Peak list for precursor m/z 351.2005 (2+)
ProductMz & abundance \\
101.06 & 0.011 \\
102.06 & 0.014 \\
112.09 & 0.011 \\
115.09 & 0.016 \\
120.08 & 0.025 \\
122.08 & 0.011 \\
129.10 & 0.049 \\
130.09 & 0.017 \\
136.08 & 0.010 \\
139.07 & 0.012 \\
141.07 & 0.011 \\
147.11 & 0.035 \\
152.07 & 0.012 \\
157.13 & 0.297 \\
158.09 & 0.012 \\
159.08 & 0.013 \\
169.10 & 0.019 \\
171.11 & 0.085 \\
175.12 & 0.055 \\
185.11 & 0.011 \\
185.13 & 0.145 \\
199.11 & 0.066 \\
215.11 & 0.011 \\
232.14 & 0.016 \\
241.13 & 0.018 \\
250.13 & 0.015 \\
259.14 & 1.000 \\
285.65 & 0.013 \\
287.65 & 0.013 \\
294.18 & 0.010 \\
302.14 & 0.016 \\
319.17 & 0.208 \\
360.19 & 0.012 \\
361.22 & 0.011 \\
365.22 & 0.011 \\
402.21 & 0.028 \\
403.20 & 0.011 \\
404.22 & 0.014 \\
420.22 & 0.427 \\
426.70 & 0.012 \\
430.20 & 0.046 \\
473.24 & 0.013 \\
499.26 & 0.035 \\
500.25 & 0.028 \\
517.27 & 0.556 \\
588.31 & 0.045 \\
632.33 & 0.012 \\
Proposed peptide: LAPTSGR (very high)
Molecular formula: C29H52N10O10
Neutral mass: 700.386 Da
Stretches of unproven order: none
Fragment annotation: 112.09 -> immonium R-NH3 | 157.13 -> a2 | 158.09 -> y1-NH3 | 169.10 -> int AP | 171.11 -> int PT-CO | 175.12 -> y1 | 185.13 -> b2 | 199.11 -> int PT | 215.11 -> y2-NH3 | 232.14 -> y2 | 250.13 -> y5-H2O^2 | 259.14 -> y5^2 | 285.65 -> y6-H2O^2 | 302.14 -> y3-NH3 | 319.17 -> y3 | 365.22 -> b4-H2O | 402.21 -> y4-H2O | 403.20 -> y4-NH3 | 420.22 -> y4 | 499.26 -> y5-H2O | 500.25 -> y5-NH3 | 517.27 -> y5 | 588.31 -> y6

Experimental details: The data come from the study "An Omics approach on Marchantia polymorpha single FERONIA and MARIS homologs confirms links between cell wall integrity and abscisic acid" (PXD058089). Sample source (organism): Marchantia polymorpha. Experimental condition: run type: fraction series; material: thallus with rhizoids; pooled conditions: Tak-1, Tak-2, Mpfer-1, Mpmri-1; extract: strong cation exchange fractionation; fraction: SCX fraction 6. The peptides result from digestion with trypsin. The measurements used Q Exactive Plus as the mass spectrometer and HCD for fragmentation.